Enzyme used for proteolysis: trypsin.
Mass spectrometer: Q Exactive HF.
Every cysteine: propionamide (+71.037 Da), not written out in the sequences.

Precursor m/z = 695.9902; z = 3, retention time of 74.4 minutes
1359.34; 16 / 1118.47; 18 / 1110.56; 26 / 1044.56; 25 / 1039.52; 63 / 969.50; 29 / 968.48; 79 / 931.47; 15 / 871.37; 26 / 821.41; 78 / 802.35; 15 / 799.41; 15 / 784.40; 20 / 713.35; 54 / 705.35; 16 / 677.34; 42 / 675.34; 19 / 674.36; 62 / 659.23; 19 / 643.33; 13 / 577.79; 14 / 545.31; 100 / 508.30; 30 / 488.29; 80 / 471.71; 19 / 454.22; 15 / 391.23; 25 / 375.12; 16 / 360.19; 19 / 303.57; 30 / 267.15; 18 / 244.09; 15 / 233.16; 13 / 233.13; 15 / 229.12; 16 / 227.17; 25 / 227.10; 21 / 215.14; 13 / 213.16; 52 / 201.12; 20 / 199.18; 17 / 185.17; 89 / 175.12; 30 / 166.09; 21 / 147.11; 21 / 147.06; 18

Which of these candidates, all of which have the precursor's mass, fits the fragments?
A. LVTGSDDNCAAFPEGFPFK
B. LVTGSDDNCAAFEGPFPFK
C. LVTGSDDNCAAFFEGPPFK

LVTGSDDNCAAFFEGPPFK (C). Matched fragment ions of the b and y series: 9 for A, 9 for B and 12 for C.

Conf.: secure, 99%
Explained peaks:
545.31  y5+
185.17  a2+
488.29  y4+
968.48  y8+
821.41  y7+
1039.52  y9+
674.36  y6+
213.16  b2+
1110.56  y10+
391.23  y3+
147.11  y1+
201.12  internal VT
1118.47  b11+
375.12  internal GSDD
802.35  b8+